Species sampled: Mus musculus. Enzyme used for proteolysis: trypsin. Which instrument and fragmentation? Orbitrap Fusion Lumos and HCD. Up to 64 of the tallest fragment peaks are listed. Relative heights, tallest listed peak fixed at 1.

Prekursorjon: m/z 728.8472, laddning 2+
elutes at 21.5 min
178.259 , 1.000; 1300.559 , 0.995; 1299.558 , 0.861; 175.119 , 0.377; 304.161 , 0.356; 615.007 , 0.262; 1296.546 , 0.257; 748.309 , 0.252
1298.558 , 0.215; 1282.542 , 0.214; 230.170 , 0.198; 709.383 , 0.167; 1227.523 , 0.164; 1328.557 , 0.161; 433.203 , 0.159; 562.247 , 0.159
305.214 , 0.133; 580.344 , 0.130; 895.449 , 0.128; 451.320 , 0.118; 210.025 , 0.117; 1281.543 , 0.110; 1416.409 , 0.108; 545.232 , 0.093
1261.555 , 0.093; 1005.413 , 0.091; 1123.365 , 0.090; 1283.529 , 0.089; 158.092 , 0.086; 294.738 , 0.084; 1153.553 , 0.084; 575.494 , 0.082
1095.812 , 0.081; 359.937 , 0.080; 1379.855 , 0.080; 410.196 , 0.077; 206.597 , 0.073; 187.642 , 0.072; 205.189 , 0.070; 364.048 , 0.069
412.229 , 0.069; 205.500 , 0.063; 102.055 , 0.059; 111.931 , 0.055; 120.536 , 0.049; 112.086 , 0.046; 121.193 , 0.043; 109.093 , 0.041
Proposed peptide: (tmtpro)-FQEGQ(deam)EEER
Probability: 0.98
Next best: none
PTMs: a TMTpro tag on the N-terminus and deamidation on Q5
Chemical formula: C55[13C]7H94N14[15N]2O24
Calculated mass: 1455.6802 Da
Bond coverage: 7 of 8
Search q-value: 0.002
Organism: Mus musculus
Precursor neutral mass: 1455.680 Da
Peaks accounted for:
178.259 , 1.000 <?>; 1300.559 , 0.995 <?>; 1299.558 , 0.861 <?>; 175.119 , 0.377 <y1>; 304.161 , 0.356 <y2>; 615.007 , 0.262 <?>; 1296.546 , 0.257 <?>; 748.309 , 0.252 <y6>
1298.558 , 0.215 <?>; 1282.542 , 0.214 <?>; 230.170 , 0.198 <?>; 709.383 , 0.167 <b3>; 1227.523 , 0.164 <?>; 1328.557 , 0.161 <?>; 433.203 , 0.159 <y3>; 562.247 , 0.159 <y4>
305.214 , 0.133 <whole tag>; 580.344 , 0.130 <b2>; 895.449 , 0.128 <b5>; 451.320 , 0.118 <?>; 210.025 , 0.117 <?>; 1281.543 , 0.110 <?>; 1416.409 , 0.108 <?>; 545.232 , 0.093 <?>
1261.555 , 0.093 <?>; 1005.413 , 0.091 <y8>; 1123.365 , 0.090 <?>; 1283.529 , 0.089 <?>; 158.092 , 0.086 <y1-NH3>; 294.738 , 0.084 <?>; 1153.553 , 0.084 <?>; 575.494 , 0.082 <?>
1095.812 , 0.081 <?>; 359.937 , 0.080 <?>; 1379.855 , 0.080 <?>; 410.196 , 0.077 <?>; 206.597 , 0.073 <?>; 187.642 , 0.072 <?>; 205.189 , 0.070 <?>; 364.048 , 0.069 <?>
412.229 , 0.069 <?>; 205.500 , 0.063 <?>; 102.055 , 0.059 <immonium E>; 111.931 , 0.055 <?>; 120.536 , 0.049 <?>; 112.086 , 0.046 <immonium R-NH3>; 121.193 , 0.043 <?>; 109.093 , 0.041 <?>